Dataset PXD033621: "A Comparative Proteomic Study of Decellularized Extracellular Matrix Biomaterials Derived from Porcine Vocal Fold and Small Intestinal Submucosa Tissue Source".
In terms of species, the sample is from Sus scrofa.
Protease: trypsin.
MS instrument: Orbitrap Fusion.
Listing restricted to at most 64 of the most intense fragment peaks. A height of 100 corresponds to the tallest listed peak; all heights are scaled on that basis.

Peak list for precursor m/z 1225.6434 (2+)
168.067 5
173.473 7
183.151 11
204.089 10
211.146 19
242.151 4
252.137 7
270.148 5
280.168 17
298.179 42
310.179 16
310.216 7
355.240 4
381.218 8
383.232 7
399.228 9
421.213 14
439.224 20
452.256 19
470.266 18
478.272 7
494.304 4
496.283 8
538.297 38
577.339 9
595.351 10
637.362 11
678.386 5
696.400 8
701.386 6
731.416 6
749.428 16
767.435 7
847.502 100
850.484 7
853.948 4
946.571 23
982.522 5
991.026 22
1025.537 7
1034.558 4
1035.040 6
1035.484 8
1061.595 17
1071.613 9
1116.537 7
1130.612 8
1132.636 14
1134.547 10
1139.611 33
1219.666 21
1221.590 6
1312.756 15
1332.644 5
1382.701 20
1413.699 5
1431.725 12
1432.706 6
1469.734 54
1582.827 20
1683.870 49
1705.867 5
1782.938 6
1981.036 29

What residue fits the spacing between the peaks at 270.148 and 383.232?
The match is leucine or isoleucine (L/I): gap 113.084, residue mass 113.084.

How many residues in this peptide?
Number of residues: 23.

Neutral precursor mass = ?
2449.272 Da, from (m/z − 1.00728) × 2.

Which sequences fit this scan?
ATPLSPTVTLSM(diox)SADVPLVVEYK, 0.90

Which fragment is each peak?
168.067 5 n/a
173.473 7 n/a
183.151 11 internal-PL-CO
204.089 10 n/a
211.146 19 internal-PL
242.151 4 a3
252.137 7 b3-H2O
270.148 5 b3
280.168 17 internal-PLS-H2O
298.179 42 internal-PLS
310.179 16 y2
310.216 7 internal-VPL
355.240 4 a4
381.218 8 n/a
383.232 7 b4
399.228 9 internal-TPLS
421.213 14 y3-H2O
439.224 20 y3
452.256 19 b5-H2O
470.266 18 b5
478.272 7 n/a
494.304 4 n/a
496.283 8 internal-PLSPT
538.297 38 y4
577.339 9 n/a
595.351 10 internal-PLSPTV
637.362 11 y5
678.386 5 n/a
696.400 8 n/a
701.386 6 n/a
731.416 6 n/a
749.428 16 b8-H2O
767.435 7 b8
847.502 100 y7
850.484 7 b9-H2O
853.948 4 n/a
946.571 23 y8
982.522 5 n/a
991.026 22 y18(2+)
1025.537 7 y19-H2O(2+)
1034.558 4 n/a
1035.040 6 n/a
1035.484 8 n/a
1061.595 17 y9
1071.613 9 n/a
1116.537 7 n/a
1130.612 8 y21-H2O(2+)
1132.636 14 y10
1134.547 10 n/a
1139.611 33 y21(2+)
1219.666 21 y11
1221.590 6 n/a
1312.756 15 n/a
1332.644 5 n/a
1382.701 20 y12
1413.699 5 n/a
1431.725 12 n/a
1432.706 6 n/a
1469.734 54 y13
1582.827 20 y14
1683.870 49 y15
1705.867 5 n/a
1782.938 6 y16
1981.036 29 y18

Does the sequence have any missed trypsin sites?
Count: 0.

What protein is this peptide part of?
DNA sliding clamp PCNA (PCNA, A0A8W4FQE3), residues 229 to 251 (not unique: other genes encoding it, 3).

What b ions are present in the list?
b3, b4, b5 and b8.

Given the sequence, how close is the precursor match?
m/z calculated: 1225.6404. Resulting error: +2.5 ppm.